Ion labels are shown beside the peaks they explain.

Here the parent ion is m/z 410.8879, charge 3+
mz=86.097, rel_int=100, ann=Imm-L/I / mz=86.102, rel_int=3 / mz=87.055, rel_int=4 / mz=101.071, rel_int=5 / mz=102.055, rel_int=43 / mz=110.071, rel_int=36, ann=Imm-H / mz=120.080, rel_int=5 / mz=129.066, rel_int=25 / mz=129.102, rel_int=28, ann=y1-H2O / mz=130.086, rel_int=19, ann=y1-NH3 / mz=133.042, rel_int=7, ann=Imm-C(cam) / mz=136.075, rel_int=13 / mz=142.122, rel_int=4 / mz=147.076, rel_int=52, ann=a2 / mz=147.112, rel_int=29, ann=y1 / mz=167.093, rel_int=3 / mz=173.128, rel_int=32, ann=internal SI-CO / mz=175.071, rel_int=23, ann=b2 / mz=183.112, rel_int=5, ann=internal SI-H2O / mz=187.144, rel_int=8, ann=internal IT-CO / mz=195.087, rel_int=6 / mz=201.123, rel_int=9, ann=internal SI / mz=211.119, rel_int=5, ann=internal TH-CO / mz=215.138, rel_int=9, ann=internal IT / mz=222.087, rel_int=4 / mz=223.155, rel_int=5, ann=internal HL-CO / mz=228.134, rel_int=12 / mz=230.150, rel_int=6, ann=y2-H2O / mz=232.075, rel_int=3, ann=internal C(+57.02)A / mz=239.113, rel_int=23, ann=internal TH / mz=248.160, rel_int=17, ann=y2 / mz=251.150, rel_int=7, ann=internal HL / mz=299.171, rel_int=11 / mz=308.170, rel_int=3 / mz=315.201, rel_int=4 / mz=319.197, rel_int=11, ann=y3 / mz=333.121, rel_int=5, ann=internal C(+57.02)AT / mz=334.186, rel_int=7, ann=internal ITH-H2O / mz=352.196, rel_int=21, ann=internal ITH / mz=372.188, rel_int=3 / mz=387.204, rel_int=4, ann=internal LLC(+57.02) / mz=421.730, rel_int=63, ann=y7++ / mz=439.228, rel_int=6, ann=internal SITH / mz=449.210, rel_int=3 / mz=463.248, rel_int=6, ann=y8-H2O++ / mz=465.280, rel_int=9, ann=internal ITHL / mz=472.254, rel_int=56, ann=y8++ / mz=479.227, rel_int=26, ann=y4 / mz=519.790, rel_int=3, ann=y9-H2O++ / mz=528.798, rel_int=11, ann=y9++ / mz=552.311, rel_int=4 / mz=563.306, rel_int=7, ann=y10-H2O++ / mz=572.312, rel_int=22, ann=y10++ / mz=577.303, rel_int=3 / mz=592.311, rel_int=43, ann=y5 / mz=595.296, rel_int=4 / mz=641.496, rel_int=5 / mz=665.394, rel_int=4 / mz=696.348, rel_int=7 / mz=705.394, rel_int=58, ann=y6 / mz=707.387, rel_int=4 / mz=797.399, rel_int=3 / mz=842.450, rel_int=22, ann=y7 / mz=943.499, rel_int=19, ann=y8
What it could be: {"SSITHLLC(+57.02)ATK": "almost certain"}
Modifications: carbamidomethylation on C8
Calculated monoisotopic mass: 1229.6438 Da
Intensity explained: 82%
Bonds covered: 10 of 10
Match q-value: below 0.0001
From protein: Sodium-coupled neutral amino acid symporter 2 (SLC38A2, A0A8C0TBV2)
Location: 442-452
Measured neutral mass: 1229.642 Da

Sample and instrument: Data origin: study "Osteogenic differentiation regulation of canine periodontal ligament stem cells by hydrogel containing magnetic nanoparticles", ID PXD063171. The material is from Canis lupus lupus. Recorded for this sample: material: periodontal ligament stem cells. The sample was digested using trypsin. Analysis was carried out on Q Exactive.